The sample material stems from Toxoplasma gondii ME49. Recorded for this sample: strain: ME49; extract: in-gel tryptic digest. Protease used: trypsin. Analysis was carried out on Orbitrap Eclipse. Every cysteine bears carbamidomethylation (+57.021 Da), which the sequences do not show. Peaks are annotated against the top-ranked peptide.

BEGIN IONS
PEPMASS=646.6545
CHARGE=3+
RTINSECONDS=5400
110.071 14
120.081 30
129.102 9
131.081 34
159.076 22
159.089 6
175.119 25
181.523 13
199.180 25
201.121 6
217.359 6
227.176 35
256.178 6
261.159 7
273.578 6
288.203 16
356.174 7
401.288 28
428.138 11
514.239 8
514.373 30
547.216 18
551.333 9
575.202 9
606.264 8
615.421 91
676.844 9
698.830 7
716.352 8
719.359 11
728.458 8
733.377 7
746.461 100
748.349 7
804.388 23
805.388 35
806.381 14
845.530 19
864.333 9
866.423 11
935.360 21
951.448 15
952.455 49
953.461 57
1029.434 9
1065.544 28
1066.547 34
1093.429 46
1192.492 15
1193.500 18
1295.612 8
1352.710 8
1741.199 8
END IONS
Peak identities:
| m/z | ion |
|---|---|
| 110.071 | H immonium |
| 120.081 | F immonium |
| 131.081 | a2 |
| 159.076 | b2 |
| 175.119 | y1 |
| 199.180 | internal-LL-CO |
| 227.176 | internal-LL |
| 288.203 | y2 |
| 356.174 | internal-AFH |
| 401.288 | y3 |
| 514.239 | b5 |
| 514.373 | y4 |
| 547.216 | b10++ |
| 615.421 | y5 |
| 746.461 | y6 |
| 845.530 | y7 |
| 1029.434 | b10-CH4SO |
| 1093.429 | b10 |
| 1192.492 | b11 |
| 1193.500 | b11 isotope |
Peptide: SAAFHTTM[+15.9949]DDVMTLLLR [confident]
Modifications: oxidation on M8
Monoisotopic mass: 1936.9387 Da
Error: +1.5 ppm
Matched intensity: 55%
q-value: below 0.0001
Protein: Inner membrane complex protein IMC2A (IMC2A, S8G6H2)
Residues: 122-138
Protein's organism: Toxoplasma gondii
Stretches of unproven order: S1-A2, A3-H5, T6-D10